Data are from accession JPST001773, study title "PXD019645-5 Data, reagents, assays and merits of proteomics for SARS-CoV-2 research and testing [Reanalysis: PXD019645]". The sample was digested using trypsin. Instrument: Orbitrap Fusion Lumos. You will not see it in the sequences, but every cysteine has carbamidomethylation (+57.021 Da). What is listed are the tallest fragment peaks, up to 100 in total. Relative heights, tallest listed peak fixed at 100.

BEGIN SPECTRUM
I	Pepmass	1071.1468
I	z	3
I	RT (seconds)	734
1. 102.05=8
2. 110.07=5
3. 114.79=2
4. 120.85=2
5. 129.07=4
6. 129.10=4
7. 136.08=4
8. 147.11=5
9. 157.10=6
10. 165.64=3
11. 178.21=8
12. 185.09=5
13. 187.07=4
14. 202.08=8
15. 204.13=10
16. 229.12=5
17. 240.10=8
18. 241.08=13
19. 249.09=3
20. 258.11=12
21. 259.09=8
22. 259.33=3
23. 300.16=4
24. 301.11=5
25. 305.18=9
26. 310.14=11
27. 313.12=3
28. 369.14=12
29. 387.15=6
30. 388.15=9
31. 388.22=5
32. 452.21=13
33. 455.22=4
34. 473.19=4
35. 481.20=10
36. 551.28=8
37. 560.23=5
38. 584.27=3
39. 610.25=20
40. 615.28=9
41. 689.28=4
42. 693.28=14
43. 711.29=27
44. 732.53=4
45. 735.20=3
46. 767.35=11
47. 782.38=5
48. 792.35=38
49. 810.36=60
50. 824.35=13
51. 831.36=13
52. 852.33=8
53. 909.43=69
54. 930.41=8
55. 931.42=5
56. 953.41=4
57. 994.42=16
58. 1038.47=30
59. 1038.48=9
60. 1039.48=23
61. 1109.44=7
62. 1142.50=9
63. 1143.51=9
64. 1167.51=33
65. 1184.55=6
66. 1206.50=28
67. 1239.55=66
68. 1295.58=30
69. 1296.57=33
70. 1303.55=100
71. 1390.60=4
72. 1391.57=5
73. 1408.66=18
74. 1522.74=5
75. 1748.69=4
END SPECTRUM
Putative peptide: DIDHETVVEEQIIGENSPPDYSEYM[Oxidation]TGK
Assignment confidence: 99%
Could also be: none in contention
PTMs: oxidation on M25
Matched intensity: 78%
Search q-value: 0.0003
Neutral mass: 3210.419 Da
Fragment ions: y1 +K (147.11), y2 +G (204.13), y3 +T (305.18), y4 +M[Oxidation] (452.21), y5 +Y (615.28), y7 +SE (831.36), y8 +Y (994.42), y9 +D (1109.44), y10 +P (1206.50), y11 +P (1303.55), y12 +S (1390.60), b2 +DI (229.12), b4 +DH (481.20), b5 +E (610.25), b6 +T (711.29), b7 +V (810.36), b8 +V (909.43), b8++ (455.22), b9 +E (1038.48), b10 +E (1167.51), b10++ (584.27), b11 +Q (1295.58), b12 +I (1408.66), y1-H2O (129.10), y4-CH4SO (388.22), y5-CH4SO (551.28), y7-CH4SO (767.35), y10-CH4SO (1142.50), y11-CH4SO (1239.55), b6-H2O (693.28), b7-H2O (792.35), int SP-CO (157.10), int SP (185.09), int GE (187.07), int NS (202.08), int EQ-H2O (240.10), int EE-H2O (241.08), int M[Oxidation]T (249.09), int EQ (258.11), int EE (259.09), int IGE (300.16), int GEN (301.11), int PPD (310.14), int EEQ (387.15), int PPDYS (560.23), immonium E (102.05), immonium H (110.07), immonium Y (136.08)